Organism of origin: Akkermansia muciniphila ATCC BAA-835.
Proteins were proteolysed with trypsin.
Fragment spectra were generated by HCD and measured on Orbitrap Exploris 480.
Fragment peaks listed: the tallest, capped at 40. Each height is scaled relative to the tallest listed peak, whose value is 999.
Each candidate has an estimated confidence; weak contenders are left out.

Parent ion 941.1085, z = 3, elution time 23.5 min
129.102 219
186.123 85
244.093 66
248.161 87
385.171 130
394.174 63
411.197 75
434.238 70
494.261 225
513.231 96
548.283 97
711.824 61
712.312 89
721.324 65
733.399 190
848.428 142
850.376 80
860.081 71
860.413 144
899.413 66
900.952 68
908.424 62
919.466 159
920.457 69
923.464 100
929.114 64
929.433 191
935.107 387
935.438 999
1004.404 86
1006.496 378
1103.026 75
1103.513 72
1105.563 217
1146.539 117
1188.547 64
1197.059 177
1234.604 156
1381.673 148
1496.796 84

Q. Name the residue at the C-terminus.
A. It is lysine (K).

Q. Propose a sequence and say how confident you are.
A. QDGKTSGMTDKYQFEVSADGKNWTK
Reliability: 99%

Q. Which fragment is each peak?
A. y2 248.16, y3 434.24, y4 548.28, y6 733.40, y7 848.43, y8 919.47, y9 1006.50, y10 1105.56, y11 1234.60, y12 1381.67, y15(2+) 900.95, y19(2+) 1103.03, y20(2+) 1146.54, y21(2+) 1197.06, y23(3+) 860.08, b2 244.09, b16(2+) 908.42, y1-H2O 129.10, y21-NH3(2+) 1188.55, b4-H2O 411.20, b5-NH3 513.23, b8-H2O(2+) 394.17, b10-NH3 1004.40, b13-H2O(2+) 711.82, b13-NH3(2+) 712.31, b15-NH3(2+) 850.38, b16-H2O(2+) 899.41, prec-H2O(3+) 935.11, prec-NH3(3+) 935.44, int GK 186.12, y23(3+) M+1 860.41